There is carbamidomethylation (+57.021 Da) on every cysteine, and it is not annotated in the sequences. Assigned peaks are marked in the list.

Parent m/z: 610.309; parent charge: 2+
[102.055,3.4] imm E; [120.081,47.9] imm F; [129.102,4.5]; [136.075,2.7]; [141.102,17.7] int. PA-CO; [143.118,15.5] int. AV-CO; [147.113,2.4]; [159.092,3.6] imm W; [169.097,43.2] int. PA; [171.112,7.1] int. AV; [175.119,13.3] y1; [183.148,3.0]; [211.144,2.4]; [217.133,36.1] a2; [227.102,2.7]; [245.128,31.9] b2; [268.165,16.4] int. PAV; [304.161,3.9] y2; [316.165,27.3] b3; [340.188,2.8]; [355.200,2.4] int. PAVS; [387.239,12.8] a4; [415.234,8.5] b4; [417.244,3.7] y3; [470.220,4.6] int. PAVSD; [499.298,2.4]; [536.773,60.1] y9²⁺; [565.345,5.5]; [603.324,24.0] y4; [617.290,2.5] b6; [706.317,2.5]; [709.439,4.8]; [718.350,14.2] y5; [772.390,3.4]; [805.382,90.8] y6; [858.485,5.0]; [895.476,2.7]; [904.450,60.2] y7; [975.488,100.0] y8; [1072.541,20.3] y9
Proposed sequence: FPAVSDWLER
How sure: 99%
Mods: none
Chemical formula: C57H82N14O16
Matched intensity: 94%
Bond coverage: 9 of 9
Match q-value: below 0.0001
Observed mass: 1218.603 Da
Residues whose order the peaks leave open: none

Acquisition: The peptides result from digestion with trypsin. Instrument = Orbitrap Exploris 480; fragmentation = HCD.